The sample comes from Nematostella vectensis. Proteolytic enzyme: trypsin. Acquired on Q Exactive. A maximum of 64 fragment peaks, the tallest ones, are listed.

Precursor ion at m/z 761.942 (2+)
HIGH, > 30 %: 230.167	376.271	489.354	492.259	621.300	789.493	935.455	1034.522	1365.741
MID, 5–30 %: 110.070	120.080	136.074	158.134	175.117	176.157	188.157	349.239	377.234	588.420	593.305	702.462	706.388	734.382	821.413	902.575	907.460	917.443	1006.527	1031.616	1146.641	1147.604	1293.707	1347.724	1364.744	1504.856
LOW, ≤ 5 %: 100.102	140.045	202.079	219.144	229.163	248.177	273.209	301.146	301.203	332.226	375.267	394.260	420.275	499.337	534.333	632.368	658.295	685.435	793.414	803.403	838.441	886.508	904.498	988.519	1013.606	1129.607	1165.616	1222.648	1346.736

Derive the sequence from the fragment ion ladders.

Neutral mass 1521.869 Da (precursor m/z 761.942, 2+).

In the y series, reading runs from the C-terminus and begins at water plus a proton (19.018):
y1 376.271: +357.253 = K(+229.16)
y2 489.354: +113.083 = L/I
y3 588.420: +99.066 = V
y4 702.462: +114.042 = N
y5 789.493: +87.031 = S
y6 902.575: +113.082 = L/I
y7 1031.616: +129.041 = E
y8 1146.641: +115.025 = D
Step from the last y ion to MH+: 376.24 = F with the terminal +229.16

The b series goes from the N-terminus, and its starting value is a proton (1.007):
b1 377.234: +376.227 = F with the terminal +229.16
b2 492.259: +115.025 = D
b3 621.300: +129.041 = E
b4 734.382: +113.082 = L/I
b5 821.413: +87.031 = S
b6 935.455: +114.042 = N
b7 1034.522: +99.067 = V
b8 1147.604: +113.082 = L/I
Difference between MH+ less water and the last b ion: 357.26 = K(+229.16)

Peptide: [TMT6plex]-FDELSNVIK[TMT6plex] | calculated mass: 1521.881 Da. The steps do not tell L from I, so the letters chosen there are not shown by the ladders.

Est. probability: 0.99
Peak identities:
ion	m/z
y1	376.271
y2	489.354
y3	588.420
y4	702.462
y5	789.493
y6	902.575
y7	1031.616
y8	1146.641
b1	377.234
b2	492.259
b3	621.300
b4	734.382
b5	821.413
b6	935.455
b7	1034.522
b8	1147.604
y4-NH3	685.435
y7-H2O	1013.606
b5-H2O	803.403
b6-H2O	917.443
a1	349.239
a3	593.305
a4	706.388
a5	793.414
a6	907.460
a7	1006.527
internal-SN	202.079
internal-SNV	301.146
imm. F	120.080
tag ion	230.167